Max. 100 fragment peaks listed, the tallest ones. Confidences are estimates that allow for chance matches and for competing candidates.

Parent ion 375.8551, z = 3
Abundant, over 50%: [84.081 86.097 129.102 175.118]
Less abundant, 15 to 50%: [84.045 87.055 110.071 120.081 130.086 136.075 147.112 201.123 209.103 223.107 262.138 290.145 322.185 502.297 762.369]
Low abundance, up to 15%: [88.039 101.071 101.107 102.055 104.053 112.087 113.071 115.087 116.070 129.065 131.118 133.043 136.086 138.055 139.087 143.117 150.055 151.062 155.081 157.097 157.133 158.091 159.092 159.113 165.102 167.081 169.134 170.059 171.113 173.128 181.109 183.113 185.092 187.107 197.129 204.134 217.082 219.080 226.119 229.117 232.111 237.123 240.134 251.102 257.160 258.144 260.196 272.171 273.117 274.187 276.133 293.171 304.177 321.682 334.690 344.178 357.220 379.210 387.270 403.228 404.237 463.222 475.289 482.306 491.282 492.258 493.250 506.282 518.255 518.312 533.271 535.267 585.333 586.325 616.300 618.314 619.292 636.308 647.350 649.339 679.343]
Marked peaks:
ion	m/z
y1 +R	175.118
y2 +D	290.145
y3 +I	403.228
y4 +D	518.255
b2 +HA	209.103
b3 +L	322.185
b4 +G	379.210
b5 +N	493.250
y1-NH3	158.091
y2-NH3	273.117
b3-H2O	304.177
a2	181.109
imm(L/I)	86.097
imm(N)	87.055
imm(D)	88.039
imm(H)	110.071
imm(R-NH3)	112.087
Rank 1: HALGNNDIDR as its M+1 isotope - 90%; else LSYDETNKR - 5%
The fragments do not clearly separate these candidates.
Formula: C45H73N17O17 | Neutral mass: 1124.543 Da (M+1 peak) | Order not fixed by the main ion series: H1-A2

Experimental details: Sample from Mytilus edulis. The sample: material: digestive gland mitochondria; extract: phosphoprotein enrichment; treatment: hypoxia-reoxygenation (10 min anoxia, 15 min reoxygenation). Protein cleavage by trypsin. The mass spectrometer used for acquisition was Q Exactive.